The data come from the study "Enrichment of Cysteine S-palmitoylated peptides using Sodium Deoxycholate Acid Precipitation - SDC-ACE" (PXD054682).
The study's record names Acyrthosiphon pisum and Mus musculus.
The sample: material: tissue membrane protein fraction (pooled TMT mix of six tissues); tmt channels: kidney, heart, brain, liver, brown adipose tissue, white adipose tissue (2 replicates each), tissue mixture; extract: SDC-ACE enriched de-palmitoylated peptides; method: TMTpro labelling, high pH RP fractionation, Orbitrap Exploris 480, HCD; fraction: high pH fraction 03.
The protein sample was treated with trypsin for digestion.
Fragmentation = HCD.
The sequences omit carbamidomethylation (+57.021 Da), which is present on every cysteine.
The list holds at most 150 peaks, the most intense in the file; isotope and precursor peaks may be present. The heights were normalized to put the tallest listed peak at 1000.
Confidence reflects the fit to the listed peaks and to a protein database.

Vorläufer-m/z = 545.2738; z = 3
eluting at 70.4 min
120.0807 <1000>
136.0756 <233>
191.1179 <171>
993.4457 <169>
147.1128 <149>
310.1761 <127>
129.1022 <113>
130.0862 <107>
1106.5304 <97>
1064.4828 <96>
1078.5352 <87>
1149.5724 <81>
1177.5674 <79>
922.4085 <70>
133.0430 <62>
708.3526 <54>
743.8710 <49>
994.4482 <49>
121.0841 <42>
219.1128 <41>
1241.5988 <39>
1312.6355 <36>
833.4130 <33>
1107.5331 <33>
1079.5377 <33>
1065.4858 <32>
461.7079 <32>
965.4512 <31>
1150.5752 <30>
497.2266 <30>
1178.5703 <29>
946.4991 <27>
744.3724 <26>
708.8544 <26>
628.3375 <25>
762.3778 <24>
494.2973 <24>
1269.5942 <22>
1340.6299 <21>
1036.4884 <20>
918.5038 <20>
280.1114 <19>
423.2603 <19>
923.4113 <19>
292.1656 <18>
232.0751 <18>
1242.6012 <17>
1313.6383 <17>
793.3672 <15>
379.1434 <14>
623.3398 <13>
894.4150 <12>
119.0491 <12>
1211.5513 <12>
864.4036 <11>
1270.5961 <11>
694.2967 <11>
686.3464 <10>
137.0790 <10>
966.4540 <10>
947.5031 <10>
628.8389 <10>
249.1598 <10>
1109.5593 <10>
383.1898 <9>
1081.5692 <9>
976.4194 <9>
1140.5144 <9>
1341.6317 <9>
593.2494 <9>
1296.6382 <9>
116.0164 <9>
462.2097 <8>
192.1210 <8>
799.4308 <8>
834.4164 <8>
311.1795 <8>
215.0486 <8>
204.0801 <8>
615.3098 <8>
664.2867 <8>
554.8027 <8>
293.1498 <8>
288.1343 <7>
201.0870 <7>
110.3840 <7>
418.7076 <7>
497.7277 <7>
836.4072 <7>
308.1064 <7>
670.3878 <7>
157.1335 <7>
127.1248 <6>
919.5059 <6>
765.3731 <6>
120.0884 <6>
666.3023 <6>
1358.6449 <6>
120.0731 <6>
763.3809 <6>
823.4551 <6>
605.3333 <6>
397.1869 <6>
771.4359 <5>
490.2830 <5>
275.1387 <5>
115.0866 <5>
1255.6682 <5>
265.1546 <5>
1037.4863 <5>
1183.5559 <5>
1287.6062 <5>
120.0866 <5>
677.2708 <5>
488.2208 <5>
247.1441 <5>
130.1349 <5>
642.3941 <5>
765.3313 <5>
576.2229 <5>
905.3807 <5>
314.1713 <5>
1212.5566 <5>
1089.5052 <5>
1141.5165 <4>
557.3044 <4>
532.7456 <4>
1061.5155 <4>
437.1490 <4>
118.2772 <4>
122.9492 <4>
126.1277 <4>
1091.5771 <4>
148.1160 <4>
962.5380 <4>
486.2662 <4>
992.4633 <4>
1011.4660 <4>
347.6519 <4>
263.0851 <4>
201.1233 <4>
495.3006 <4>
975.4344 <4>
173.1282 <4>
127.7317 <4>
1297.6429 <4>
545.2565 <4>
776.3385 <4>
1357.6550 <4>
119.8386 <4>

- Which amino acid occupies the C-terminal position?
  Lysine, written K.

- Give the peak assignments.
  147.1128 y1, 310.1761 y2, 423.2603 y3, 494.2973 y4, 623.3398 y5, 823.4551 y7, 490.2830 y8^2, 554.8027 y9^2, 1255.6682 y10, 628.3375 y10^2, 708.3526 y11^2, 743.8710 y12^2, 219.1128 b2, 379.1434 b3, 1011.4660 b8, 1140.5144 b9, 1211.5513 b10, 129.1022 y1-H2O, 130.0862 y1-NH3, 292.1656 y2-H2O, 293.1498 y2-NH3, 605.3333 y5-H2O, 962.5380 y8-NH3, 1091.5771 y9-NH3, 191.1179 a2, 1183.5559 a10, 173.1282 int TV-CO, 201.0870 int EA, 201.1233 int TV, 204.0801 int AC-CO, 232.0751 int AC, 280.1114 int CF-CO, 308.1064 int CF, 314.1713 int EAL, 437.1490 int CFE, 486.2662 int ERTV, 593.2494 int CFER, 120.0807 Imm-F, 133.0430 Imm-C(cam), 136.0756 Imm-Y, 121.0841 Imm-F 13C, 137.0790 Imm-Y 13C, 148.1160 y1 13C, 192.1210 a2 13C, 311.1795 y2 13C, 495.3006 y4 13C, 628.8389 y10^2 13C, 708.8544 y11^2 13C, 744.3724 y12^2 13C, 1141.5165 b9 13C, 1212.5566 b10 13C

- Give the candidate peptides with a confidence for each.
  FACFERTVEALYK, probability 99%

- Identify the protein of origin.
  Solute carrier family 25 member 3 (Slc25a3, Q8VEM8, Mus musculus), residues 230 to 242.

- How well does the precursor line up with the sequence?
  Computed m/z 545.2729, giving +1.6 ppm error.